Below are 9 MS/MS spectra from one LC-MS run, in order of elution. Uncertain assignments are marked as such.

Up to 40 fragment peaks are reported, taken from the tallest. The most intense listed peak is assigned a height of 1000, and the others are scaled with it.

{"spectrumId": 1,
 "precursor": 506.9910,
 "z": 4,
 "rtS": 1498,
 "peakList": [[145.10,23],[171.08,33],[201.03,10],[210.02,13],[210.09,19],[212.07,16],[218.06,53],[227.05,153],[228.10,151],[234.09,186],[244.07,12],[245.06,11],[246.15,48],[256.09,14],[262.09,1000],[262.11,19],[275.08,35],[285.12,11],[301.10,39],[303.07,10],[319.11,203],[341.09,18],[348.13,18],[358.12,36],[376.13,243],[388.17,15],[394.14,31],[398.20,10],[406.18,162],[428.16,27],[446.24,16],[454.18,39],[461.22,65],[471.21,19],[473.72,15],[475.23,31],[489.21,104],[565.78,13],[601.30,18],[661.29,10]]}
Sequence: LGEKHDEHIAAYGEGNER
Est. probability: 0.90
Peak assignments: y4 = 475.23; b11^2 = 601.30; b8^2 = 473.72; b10^2 = 565.78; y6 = 661.29

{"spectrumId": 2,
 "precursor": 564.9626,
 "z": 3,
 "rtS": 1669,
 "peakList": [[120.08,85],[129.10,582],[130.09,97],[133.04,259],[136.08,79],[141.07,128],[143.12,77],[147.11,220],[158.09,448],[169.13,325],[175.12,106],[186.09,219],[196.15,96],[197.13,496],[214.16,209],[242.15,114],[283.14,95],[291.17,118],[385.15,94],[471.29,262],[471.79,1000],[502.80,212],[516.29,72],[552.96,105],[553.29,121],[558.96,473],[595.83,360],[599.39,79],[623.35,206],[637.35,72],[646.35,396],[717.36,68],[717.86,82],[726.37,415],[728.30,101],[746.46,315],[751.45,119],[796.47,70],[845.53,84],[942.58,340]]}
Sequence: QLC(cam)TGEGPVKGFKGSK
Est. probability: 0.99
Peak assignments: y1-H2O = 129.10; p-H2O^3 = 558.96; y14^2 = 726.37; y13^2 = 646.35; y12^2 = 595.83; imm. C(cam) = 133.04; y1 = 147.11; y10^2 = 502.80; a2 = 214.16; y6 = 623.35; y7 = 751.45; y3 = 291.17; b2 = 242.15; b7-H2O = 728.30; y1-NH3 = 130.09; b3-NH3 = 385.15; imm. F = 120.08; y14-NH3^2 = 717.86; y13-H2O^2 = 637.35; y14-H2O^2 = 717.36
Further peaks fit a co-eluting peptide: NAPVFKPVQK (2+, m/z 564.33): b2 = 186.09; b3 = 283.14; y4 = 471.29; y5 = 599.39; y6 = 746.46; y7 = 845.53; y8 = 942.58

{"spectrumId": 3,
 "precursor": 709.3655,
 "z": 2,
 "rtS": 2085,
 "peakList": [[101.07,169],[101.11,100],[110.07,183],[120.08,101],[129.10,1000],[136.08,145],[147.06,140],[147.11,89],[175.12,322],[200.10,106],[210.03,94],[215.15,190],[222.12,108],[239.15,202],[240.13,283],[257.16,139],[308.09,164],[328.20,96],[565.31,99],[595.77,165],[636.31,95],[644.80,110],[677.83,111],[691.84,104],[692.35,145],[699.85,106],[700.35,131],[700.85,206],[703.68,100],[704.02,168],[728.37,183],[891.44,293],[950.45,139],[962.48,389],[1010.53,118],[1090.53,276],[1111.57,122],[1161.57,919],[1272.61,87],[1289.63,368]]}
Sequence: KQAQAYYNIYR
Est. probability: 0.99
Peak assignments: y9 = 1161.57; y7 = 962.48; y10 = 1289.63; y1 = 175.12; y6 = 891.44; b2-NH3 = 240.13; y8 = 1090.53; p-NH3^2 = 700.85; b2-H2O = 239.15; y5 = 728.37; imm. Q = 101.07; imm. Y = 136.08; b2 = 257.16; int. QA = 200.10; a1 = 101.11; y4 = 565.31; b3 = 328.20; y10-NH3 = 1272.61

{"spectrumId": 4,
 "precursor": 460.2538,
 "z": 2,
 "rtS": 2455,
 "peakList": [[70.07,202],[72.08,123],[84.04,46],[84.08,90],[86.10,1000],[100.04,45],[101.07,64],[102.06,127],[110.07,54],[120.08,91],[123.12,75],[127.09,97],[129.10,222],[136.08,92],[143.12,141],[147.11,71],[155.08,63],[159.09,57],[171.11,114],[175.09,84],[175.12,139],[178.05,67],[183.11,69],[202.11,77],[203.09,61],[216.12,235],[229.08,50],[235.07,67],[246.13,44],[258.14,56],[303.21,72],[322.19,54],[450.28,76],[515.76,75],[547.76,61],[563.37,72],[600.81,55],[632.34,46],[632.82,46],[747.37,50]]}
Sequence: (ac)-GEQLKFR
Est. probability: 0.99
Peak assignments: imm. L/I = 86.10; y1 = 175.12; imm. E = 102.06; imm. F = 120.08; imm. K-NH3 = 84.08; y3 = 450.28; y4 = 563.37; imm. Q = 101.07; y2 = 322.19; b2 = 229.08; imm. E-H2O = 84.04; b1 = 100.04

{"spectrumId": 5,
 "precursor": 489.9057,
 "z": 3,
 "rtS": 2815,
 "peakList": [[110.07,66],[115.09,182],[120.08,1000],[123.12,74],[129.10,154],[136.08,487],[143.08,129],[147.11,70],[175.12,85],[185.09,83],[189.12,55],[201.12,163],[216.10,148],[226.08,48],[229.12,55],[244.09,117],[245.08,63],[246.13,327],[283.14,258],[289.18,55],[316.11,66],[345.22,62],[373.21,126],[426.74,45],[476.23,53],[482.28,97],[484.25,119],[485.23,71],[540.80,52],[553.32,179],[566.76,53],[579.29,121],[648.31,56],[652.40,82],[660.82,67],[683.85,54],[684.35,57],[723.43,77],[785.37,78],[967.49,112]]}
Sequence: FYTNFERHPSLG
Est. probability: 0.90
Peak assignments: imm. F = 120.08; imm. Y = 136.08; a2 = 283.14; int. SL = 201.12; int. TN = 216.10; y4 = 373.21; y10^2 = 579.29; int. PS = 185.09; y11^2 = 660.82; imm. H = 110.07; y2 = 189.12

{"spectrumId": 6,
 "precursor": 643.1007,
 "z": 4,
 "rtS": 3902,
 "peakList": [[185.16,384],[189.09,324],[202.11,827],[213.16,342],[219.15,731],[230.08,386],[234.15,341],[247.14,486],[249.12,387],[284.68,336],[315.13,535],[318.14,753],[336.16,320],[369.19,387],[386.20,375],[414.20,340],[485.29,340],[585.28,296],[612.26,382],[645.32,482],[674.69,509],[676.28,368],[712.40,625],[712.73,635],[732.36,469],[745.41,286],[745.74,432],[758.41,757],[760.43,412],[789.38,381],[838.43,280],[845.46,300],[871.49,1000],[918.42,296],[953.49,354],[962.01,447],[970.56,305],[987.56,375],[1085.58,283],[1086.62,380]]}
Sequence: STFVLVGDHGKDQVVNLHYILSK
Est. probability: 0.90
Peak assignments: b3-H2O = 318.14; y18^3 = 674.69; y17^2 = 962.01; y20^3+i = 745.74; y6 = 760.43; y9 = 1086.62; y8 = 987.56; y17-NH3^2 = 953.49; y2 = 234.15; b2 = 189.09; b3 = 336.16; y20^3 = 745.41
Further peaks fit a co-eluting peptide: AGADVILTYYAK (2+, m/z 642.85): b4 = 315.13; b5 = 414.20; y5 = 645.32; y6 = 758.41; y7 = 871.49; y8 = 970.56; y9 = 1085.58

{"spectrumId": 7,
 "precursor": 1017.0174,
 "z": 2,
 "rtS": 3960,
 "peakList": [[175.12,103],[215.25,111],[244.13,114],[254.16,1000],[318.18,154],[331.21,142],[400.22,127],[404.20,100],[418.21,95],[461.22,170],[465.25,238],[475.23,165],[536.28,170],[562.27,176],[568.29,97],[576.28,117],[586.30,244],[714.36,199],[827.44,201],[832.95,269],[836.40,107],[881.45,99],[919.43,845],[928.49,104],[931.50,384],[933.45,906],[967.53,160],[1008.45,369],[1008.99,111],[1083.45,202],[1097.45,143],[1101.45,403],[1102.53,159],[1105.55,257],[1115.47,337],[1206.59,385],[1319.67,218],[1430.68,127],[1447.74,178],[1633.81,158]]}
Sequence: VGDKWQLTC(cam)PANLAFGNK(me)
Est. probability: 0.90
Peak assignments: y11 = 1206.59; y10 = 1105.55; b5 = 586.30; y12 = 1319.67; b7 = 827.44; b6 = 714.36; y13 = 1447.74; y14 = 1633.81; b4 = 400.22; a3 = 244.13; b8 = 928.49; y15^2 = 881.45; b5-H2O = 568.29

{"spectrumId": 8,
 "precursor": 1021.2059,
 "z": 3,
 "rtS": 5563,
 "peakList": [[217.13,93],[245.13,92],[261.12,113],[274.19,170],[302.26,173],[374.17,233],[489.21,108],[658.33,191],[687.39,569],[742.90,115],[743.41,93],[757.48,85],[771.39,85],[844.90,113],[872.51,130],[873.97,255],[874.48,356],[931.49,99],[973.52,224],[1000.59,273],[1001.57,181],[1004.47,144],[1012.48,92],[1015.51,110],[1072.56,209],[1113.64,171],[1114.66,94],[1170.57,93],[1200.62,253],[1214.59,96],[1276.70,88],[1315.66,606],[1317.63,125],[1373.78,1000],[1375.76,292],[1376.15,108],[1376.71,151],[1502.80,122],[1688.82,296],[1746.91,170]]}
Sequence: TPLPDHIQAVQDPFEPYLQDIIKEVR
Est. probability: 0.90
Peak assignments: y11 = 1373.78; b12 = 1315.66; y11^2 = 687.39; b15 = 1688.82; y8 = 1000.59; y14^2 = 873.97; b11 = 1200.62; int. PFE = 374.17; b9 = 973.52; b10 = 1072.56; b12^2 = 658.33; y9 = 1113.64; y2 = 274.19; y14 = 1746.91; y7 = 872.51; y12 = 1502.80; y12-H2O^2 = 742.90; int. PY = 261.12; b15^2 = 844.90; p-NH3^3 = 1015.51; y15^2 = 931.49; int. PF-CO = 217.13; y12-NH3^2 = 743.41; int. PF = 245.13; y10 = 1276.70; b14-H2O^2 = 771.39; y6 = 757.48

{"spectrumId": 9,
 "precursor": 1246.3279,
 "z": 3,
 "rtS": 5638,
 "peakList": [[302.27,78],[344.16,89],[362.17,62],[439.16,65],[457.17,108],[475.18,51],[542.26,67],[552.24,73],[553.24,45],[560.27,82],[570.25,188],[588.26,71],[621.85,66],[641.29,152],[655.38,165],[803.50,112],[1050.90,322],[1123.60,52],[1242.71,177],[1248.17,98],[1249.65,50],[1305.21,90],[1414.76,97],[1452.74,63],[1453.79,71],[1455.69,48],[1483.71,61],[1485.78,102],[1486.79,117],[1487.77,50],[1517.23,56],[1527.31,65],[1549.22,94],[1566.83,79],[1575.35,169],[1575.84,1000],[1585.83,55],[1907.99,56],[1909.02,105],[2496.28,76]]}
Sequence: SGGEGSIPPFTVLPSGVQITDIVAGDGPVADTGKGVTLK
Est. probability: 0.60
Peak assignments: b7-H2O = 570.25; y13 = 1242.71; y32^2 = 1575.35; int. PPFTVL = 655.38; y16+i = 1486.79; y8 = 803.50; b6-H2O = 457.17; y16 = 1485.78; y26^2 = 1248.17; y15 = 1414.76; a7 = 560.27; y17-H2O = 1566.83; b7 = 588.26; y13^2 = 621.85; b16 = 1483.71; b20-NH3 = 1907.99; b6 = 475.18

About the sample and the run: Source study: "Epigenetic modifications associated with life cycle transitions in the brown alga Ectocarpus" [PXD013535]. Species of origin: Ectocarpus siliculosus. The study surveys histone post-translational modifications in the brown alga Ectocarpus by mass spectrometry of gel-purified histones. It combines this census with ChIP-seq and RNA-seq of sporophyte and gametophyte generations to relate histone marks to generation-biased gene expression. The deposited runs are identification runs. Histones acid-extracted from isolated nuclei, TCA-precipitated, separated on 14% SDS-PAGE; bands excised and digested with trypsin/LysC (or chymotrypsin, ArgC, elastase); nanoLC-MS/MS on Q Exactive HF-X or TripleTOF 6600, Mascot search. The sample: strain: Ec32; material: histones from isolated nuclei; extract: acid-extracted histones, SDS-PAGE gel band, protease digest. Protease used: trypsin. MS2 spectra: HCD, acquired on Q Exactive HF-X.